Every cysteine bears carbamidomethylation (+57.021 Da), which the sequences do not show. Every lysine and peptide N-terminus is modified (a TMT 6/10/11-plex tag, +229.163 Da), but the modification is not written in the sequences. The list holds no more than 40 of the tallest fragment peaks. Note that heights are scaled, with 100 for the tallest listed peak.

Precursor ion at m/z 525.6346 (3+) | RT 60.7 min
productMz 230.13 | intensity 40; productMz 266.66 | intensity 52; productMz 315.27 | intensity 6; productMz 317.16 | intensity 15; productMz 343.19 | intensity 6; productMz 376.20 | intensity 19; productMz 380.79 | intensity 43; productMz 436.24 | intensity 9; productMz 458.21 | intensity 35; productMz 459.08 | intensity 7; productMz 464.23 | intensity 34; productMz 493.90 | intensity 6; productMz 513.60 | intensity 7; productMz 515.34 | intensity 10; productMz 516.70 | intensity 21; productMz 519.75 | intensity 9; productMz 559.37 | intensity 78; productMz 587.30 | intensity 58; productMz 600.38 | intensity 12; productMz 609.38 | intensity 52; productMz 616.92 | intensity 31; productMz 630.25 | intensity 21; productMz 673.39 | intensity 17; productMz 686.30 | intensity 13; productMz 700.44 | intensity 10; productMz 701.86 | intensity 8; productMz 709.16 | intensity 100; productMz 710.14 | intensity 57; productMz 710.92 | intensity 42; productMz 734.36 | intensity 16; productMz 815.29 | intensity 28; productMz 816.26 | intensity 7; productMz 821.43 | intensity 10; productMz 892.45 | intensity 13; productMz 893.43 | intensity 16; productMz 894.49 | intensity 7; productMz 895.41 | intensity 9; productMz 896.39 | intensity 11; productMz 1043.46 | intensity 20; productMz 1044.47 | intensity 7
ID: IDGGNELDRK
Match confidence: near certain, 99%
PTMs: only the fixed ones
Calculated monoisotopic mass: 1573.8830 Da
Share of listed intensity explained: 43%
Bond coverage: 6 of 9
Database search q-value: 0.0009
From protein: Lipopolysaccharide-responsive and beige-like anchor protein (Lrba, Q9ESE1)
Organism: Mus musculus
Measured neutral mass: 1573.882 Da
Residues the ladder does not order: G3-N5, L7-D8
Annotation: 266.66 y2++, 315.27 a1, 343.19 b1, 376.20 y1, 380.79 y4++, 436.24 y5-H2O++, 458.21 b2, 459.08 b2 iso1, 515.34 b3 or y2-NH3, 519.75 parent-H2O+++, 559.37 y8++, 600.38 b9++, 616.92 y9++, 630.25 y3-NH3, 686.30 b5, 815.29 b6, 816.26 b6 iso1, 1043.46 b8, 1044.47 b8 iso1

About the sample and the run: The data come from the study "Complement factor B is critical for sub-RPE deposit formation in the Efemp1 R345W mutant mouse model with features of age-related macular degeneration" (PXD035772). Sample source (organism): Mus musculus. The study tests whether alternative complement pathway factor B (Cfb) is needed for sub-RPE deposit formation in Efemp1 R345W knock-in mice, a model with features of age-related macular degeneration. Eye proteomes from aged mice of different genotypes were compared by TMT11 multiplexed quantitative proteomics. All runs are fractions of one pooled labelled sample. The proteins were cleaved with trypsin. The spectra come from Orbitrap Fusion Lumos, and fragmentation was by CID. Low-resolution MS/MS; allow 0.5 m/z on fragment masses.